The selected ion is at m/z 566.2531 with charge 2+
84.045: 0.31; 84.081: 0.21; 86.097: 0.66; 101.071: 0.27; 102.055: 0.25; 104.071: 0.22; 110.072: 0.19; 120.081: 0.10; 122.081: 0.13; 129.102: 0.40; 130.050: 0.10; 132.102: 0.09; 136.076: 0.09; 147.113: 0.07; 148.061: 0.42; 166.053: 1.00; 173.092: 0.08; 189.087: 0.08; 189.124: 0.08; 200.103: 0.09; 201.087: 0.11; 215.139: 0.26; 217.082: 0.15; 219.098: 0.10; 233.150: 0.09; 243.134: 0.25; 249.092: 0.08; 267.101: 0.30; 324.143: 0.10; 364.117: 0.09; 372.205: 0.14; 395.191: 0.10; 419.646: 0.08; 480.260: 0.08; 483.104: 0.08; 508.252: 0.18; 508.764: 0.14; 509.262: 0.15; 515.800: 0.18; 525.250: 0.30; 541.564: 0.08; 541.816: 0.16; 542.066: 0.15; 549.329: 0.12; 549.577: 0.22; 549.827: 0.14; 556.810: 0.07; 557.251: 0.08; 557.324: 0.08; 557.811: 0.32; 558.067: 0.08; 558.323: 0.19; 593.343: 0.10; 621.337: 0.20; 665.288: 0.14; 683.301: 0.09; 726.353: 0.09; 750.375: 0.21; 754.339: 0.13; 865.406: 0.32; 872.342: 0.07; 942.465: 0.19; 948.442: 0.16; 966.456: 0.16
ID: LEQHLEDTM[Oxidation]
P(correct): 0.99
Other possibilities: none found
Modifications: oxidation on M9; Theoretical neutral mass: 1130.4914 Da; Explained intensity: 46%; Backbone bonds with an ion: 6 of 8; Protein: Ragulator complex protein LAMTOR5 (LAMTOR5, O43504); Taxon: Homo sapiens; Measured neutral mass: 1130.492 Da; Residues whose order the peaks leave open: L1-E2, Q3-H4
Peak identities: 84.045 imm(E-H2O), 86.097 imm(L/I), 101.071 imm(Q), 102.055 imm(E), 110.072 imm(H), 166.053 y1, 215.139 a2, 243.134 b2, 249.092 y2-H2O, 267.101 y2, 364.117 y3-H2O, 480.260 a4, 508.252 b4, 557.251 parent-H2O(2+), 593.343 a5, 621.337 b5, 750.375 b6, 865.406 b7, 872.342 y7-NH3, 948.442 b8-H2O, 966.456 b8

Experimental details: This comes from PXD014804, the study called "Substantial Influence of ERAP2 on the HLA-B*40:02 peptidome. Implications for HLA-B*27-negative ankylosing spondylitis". The sample derives from Homo sapiens. HLA class I peptides immunopurified from 1x10^9 cells with W6/32 antibody, eluted with 1% TFA, 5 kDa filtered; Reprosil C18-Aqua capillary column, 180 min 7-40% acetonitrile gradient, Q Exactive Plus data-dependent MS/MS. Sample conditions: strain: HMy2.C1R transfected with HLA-B*40:02; material: B lymphoblastoid cells; extract: HLA class I-bound peptides (W6/32 immunoaffinity, acid elution). Digestion protocol: none (no protease). The technique used to fragment the peptides was HCD.